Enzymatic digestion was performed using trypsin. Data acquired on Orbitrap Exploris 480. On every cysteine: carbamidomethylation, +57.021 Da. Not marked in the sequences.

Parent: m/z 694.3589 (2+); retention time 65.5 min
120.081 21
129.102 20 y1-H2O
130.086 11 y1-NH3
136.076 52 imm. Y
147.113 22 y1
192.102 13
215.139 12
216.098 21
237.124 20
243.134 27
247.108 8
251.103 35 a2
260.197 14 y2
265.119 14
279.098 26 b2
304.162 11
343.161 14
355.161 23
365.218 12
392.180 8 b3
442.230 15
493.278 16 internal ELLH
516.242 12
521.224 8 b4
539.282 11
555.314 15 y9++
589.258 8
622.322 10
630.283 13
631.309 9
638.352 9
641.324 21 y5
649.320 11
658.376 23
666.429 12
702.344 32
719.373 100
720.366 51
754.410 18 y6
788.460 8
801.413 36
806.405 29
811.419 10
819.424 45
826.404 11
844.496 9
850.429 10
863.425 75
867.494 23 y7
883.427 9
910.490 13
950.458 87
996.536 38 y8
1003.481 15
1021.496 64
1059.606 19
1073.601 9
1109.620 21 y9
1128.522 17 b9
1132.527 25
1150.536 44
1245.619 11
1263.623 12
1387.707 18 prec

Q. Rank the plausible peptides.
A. N[Deamidated]YLELLHEDLK (highly likely)

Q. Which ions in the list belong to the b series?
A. b2, b3, b4 and b9.

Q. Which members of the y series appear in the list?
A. y1, y2, y5, y6, y7, y8 and y9.